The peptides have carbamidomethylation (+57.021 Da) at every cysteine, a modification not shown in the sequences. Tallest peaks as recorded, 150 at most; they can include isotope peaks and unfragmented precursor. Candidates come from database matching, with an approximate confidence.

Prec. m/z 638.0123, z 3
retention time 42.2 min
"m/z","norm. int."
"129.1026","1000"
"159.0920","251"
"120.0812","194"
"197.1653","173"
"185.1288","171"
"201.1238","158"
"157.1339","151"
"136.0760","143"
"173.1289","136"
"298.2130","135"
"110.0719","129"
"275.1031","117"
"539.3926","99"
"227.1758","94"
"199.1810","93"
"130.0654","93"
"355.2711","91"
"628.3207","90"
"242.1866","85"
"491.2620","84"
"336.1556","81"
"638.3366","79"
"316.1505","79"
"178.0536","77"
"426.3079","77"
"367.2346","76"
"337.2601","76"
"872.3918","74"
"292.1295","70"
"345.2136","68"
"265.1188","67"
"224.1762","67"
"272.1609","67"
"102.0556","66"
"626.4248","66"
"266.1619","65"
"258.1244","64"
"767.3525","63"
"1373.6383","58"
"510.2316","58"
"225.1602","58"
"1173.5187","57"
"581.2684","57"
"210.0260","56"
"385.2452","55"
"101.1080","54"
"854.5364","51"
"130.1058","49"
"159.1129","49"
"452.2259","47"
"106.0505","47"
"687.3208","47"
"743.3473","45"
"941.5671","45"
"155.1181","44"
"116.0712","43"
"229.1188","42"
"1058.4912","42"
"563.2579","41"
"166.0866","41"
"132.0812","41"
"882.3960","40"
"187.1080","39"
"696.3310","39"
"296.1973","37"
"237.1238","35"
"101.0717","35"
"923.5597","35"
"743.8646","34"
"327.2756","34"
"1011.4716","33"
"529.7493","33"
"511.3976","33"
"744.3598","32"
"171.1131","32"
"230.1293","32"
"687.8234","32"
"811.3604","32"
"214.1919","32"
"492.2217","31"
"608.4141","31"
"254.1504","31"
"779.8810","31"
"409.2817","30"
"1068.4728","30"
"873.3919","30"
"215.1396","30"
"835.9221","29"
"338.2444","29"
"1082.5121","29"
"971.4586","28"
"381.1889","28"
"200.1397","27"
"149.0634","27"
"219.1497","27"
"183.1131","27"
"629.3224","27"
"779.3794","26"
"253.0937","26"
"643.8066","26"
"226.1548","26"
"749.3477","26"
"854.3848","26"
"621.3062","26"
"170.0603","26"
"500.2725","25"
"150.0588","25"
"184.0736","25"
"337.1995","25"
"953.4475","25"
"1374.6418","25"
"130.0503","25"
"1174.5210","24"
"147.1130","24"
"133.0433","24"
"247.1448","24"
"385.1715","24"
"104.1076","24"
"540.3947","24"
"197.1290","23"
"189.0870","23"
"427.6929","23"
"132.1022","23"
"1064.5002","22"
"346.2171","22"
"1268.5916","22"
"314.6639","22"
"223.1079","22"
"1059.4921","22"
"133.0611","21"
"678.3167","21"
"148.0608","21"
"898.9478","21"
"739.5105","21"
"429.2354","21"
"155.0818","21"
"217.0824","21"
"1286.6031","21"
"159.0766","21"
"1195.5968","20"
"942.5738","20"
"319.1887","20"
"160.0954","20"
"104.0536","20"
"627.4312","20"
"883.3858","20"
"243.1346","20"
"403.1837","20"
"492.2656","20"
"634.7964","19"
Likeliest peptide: KLIAISLDSVEDHKAWS, 99%
Error: +2.6 ppm
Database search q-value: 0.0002
Annotated peaks: 106.0505 y1 +S, 292.1295 y2 +W, 491.2620 y4 +KA, 628.3207 y5 +H, 314.6639 y5++, 743.3473 y6 +D, 872.3918 y7 +E, 971.4586 y8 +V, 1058.4912 y9 +S, 529.7493 y9++, 1173.5187 y10 +D, 1286.6031 y11 +L, 643.8066 y11++, 1373.6383 y12 +S, 687.3208 y12++, 743.8646 y13++ +I, 779.3794 y14++ +A, 835.9221 y15++ +I, 242.1866 b2 +KL, 355.2711 b3 +I, 426.3079 b4 +A, 539.3926 b5 +I, 626.4248 b6 +S, 739.5105 b7 +L, 854.5364 b8 +D, 941.5671 b9 +S, 854.3848 y7-H2O, 427.6929 y7-H2O++, 953.4475 y8-H2O, 1268.5916 y11-H2O, 634.7964 y11-H2O++, 678.3167 y12-H2O++, 224.1762 b2-H2O, 225.1602 b2-NH3, 337.2601 b3-H2O, 338.2444 b3-NH3, 409.2817 b4-NH3, 608.4141 b6-H2O, 923.5597 b9-H2O, 101.1080 a1, 214.1919 a2, 327.2756 a3, 511.3976 a5, 254.1504 int AIS-H2O, 272.1609 int AIS, 298.2130 int LIA, 316.1505 int SLD, 337.1995 int HKA, 381.1889 int DHK, 385.2452 int IAIS, 403.1837 int SLDS, 429.2354 int ISLD, 452.2259 int DHKA, 510.2316 int EDHK, 102.0556 imm E, 110.0719 imm H, 159.0920 imm W, 160.0954 imm W 13C, 492.2656 y4 13C, 540.3947 b5 13C, 627.4312 b6 13C, 629.3224 y5 13C, 687.8234 y12++ 13C, 744.3598 y13++ 13C, 779.8810 y14++ 13C, 873.3919 y7 13C, 942.5738 b9 13C, 1059.4921 y9 13C, 1174.5210 y10 13C, 1374.6418 y12 13C

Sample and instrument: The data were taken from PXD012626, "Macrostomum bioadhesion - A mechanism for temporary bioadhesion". The sample analysed here came from Macrostomum lignano. The sample: strain: DV1; material: tail tissue; extract: deglycosylated. enzyme=Lys-N. Mass spectrometer: Q Exactive. Fragmentation method: HCD.